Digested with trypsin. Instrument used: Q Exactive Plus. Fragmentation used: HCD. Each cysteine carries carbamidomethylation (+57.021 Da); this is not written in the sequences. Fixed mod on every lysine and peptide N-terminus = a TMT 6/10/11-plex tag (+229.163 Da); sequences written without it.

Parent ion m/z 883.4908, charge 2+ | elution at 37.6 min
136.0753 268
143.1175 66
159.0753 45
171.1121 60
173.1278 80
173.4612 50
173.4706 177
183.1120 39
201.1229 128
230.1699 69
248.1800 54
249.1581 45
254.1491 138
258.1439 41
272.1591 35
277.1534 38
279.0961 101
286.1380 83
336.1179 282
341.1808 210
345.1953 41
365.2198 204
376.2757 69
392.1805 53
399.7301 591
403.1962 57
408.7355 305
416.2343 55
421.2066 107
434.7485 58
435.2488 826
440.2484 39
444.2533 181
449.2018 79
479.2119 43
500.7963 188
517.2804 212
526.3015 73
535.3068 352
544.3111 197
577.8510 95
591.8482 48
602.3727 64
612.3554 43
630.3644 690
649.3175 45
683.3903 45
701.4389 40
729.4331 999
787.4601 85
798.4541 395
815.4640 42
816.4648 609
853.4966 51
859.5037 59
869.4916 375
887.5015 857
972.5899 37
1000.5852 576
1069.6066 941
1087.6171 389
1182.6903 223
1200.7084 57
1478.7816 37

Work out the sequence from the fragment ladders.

For the precursor at m/z 883.4908 in charge state 2+, the neutral mass is 1764.967 Da.

b ions read from the N-terminal end; the starting point is a proton (1.007):
b1 345.1953: +344.1880 = D with the terminal +229.16
b2 416.2343: +71.0390 = A
b3 517.2804: +101.0461 = T
b4 630.3644: +113.0840 = L/I
b5 729.4331: +99.0687 = V
b6 816.4648: +87.0317 = S
b7 887.5015: +71.0367 = A
b8 1000.5852: +113.0837 = L/I
b9 1087.6171: +87.0319 = S
b10 1200.7084: +113.0913 = L/I
b12 1478.7816: +278.0732 = possibly D + Y, or M + M(+15.99)
Between the last b ion and the whole peptide (MH+ - H2O): 269.18 = possibly L/I + R

Result: DATLVSALSL[278.0732 Da][269.18 Da], incomplete where a mass is shown. Mass does not tell L from I, so L stands for either.

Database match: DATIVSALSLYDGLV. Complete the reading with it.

Gap 278.0732 -> YD (278.090)
Gap 269.18 -> GLV (269.174)
The peptide's calculated mass is 1764.971 Da.

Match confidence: firm, 99%
Peaks accounted for:
| m/z | ion |
|---|---|
| 345.1953 | b1 |
| 416.2343 | b2 |
| 517.2804 | b3 |
| 630.3644 | b4 |
| 729.4331 | b5 |
| 816.4648 | b6 |
| 887.5015 | b7 |
| 1000.5852 | b8 |
| 1087.6171 | b9 |
| 1200.7084 | b10 |
| 1478.7816 | b12 |
| 612.3554 | b4-H2O |
| 798.4541 | b6-H2O |
| 869.4916 | b7-H2O |
| 1069.6066 | b9-H2O |
| 1182.6903 | b10-H2O |
| 602.3727 | a4 |
| 701.4389 | a5 |
| 859.5037 | a7 |
| 972.5899 | a8 |
| 143.1175 | internal GL-CO |
| 159.0753 | internal SA |
| 171.1121 | internal GL |
| 173.1278 | internal LS-CO |
| 183.1120 | internal LS-H2O |
| 201.1229 | internal LS |
| 249.1581 | internal LY-CO |
| 254.1491 | internal SAL-H2O |
| 258.1439 | internal VSA |
| 272.1591 | internal SAL |
| 277.1534 | internal LY |
| 279.0961 | internal YD |
| 286.1380 | internal DGL |
| 336.1179 | internal YDG |
| 392.1805 | internal LYD |
| 449.2018 | internal LYDG |
| 479.2119 | internal SLYD |
| 136.0753 | Y immonium |
| 230.1699 | intact tag |